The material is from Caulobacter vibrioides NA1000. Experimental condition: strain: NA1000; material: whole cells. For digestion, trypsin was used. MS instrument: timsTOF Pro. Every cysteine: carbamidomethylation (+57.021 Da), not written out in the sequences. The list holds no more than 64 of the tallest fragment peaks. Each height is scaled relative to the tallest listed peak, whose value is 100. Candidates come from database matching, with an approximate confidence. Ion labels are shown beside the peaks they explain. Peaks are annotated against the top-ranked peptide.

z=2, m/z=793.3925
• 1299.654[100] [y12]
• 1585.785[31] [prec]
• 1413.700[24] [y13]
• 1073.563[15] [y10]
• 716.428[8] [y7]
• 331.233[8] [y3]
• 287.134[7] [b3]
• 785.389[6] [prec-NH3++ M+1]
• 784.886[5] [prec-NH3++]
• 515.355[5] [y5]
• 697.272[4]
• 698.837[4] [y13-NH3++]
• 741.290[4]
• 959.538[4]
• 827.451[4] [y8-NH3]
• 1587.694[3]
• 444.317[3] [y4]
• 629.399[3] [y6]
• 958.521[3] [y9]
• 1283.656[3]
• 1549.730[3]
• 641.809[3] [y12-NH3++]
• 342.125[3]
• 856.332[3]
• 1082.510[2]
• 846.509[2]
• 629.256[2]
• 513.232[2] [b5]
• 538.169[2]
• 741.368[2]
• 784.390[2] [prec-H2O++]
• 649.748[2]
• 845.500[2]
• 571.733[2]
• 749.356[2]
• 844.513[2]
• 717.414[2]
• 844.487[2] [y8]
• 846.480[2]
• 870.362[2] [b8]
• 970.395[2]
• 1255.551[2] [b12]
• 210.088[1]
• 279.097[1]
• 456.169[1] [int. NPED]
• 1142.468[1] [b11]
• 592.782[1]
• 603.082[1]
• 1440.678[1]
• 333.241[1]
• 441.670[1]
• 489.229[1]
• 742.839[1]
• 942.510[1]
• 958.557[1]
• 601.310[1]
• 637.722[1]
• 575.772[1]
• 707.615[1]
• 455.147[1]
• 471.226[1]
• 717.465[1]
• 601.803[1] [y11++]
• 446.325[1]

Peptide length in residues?
The peptide is 15 residues long.

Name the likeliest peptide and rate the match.
TANPEDNQSNAILAK (0.99)

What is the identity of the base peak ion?
mz=1299.654; ion=y12; description=the last 12 residues (PEDNQSNAILAK), charge 1+

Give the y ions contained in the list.
y3, y4, y5, y6, y7, y8, y9, y10, y11, y12 and y13.

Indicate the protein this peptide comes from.
TonB-dependent outer membrane channel HutA (hutA, A0A0H3CA06), residues 245 to 259.

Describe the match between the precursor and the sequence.
The mass error is -2.5 ppm, as the calculated m/z is 793.3945.